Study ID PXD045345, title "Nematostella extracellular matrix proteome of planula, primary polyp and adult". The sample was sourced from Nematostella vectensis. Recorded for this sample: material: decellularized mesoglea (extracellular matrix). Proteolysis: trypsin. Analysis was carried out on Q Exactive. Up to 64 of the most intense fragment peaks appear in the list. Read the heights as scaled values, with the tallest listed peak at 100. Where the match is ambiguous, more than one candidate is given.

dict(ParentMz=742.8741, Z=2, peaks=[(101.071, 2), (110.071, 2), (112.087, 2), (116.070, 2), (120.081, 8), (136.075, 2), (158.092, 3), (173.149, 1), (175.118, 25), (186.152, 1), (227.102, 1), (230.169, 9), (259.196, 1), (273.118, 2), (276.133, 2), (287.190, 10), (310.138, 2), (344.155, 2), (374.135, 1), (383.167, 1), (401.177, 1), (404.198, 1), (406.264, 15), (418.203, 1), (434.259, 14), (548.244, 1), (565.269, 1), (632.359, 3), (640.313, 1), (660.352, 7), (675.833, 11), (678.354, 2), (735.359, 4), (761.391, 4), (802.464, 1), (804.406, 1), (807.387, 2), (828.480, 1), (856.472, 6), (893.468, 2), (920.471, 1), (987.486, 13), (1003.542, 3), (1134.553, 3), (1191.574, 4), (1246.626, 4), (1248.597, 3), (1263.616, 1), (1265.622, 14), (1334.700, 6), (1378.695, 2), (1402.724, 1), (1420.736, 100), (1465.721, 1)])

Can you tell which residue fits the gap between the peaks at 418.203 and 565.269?
The observed gap, 147.066, agrees with the residue mass of phenylalanine (F), 147.068.

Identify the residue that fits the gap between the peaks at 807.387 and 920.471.
Peak-to-peak difference 113.084; matches leucine or isoleucine (L/I), residue mass 113.084.

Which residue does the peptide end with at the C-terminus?
Arginine, i.e. R.

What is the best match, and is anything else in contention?
(tmt)-GFPEM(ox)LFQDR (0.99)

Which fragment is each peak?
Imm-Q 101.071; Imm-R-NH3 112.087; Imm-F 120.081; y1-NH3 158.092; y1 175.118; intact tag 230.169; a1 259.196; y2-NH3 273.118; b1 287.190; int(PEM(ox)) 374.135; y3-NH3 401.177; a2 406.264; y3 418.203; b2 434.259; y4-NH3 548.244; y4 565.269; a4 632.359; b4 660.352; y5 678.354; y6-CH4SO 761.391; b5 807.387; b6-CH4SO 856.472; b6 920.471; y8-CH4SO 987.486; b7-CH4SO 1003.542; y9-CH4SO 1134.553; b9-CH4SO 1246.626

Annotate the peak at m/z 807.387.
For m/z 807.387, the assignment is b5: the first 5 residues (GFPEM), charge 1+.

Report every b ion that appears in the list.
b1, b2, b4, b5 and b6.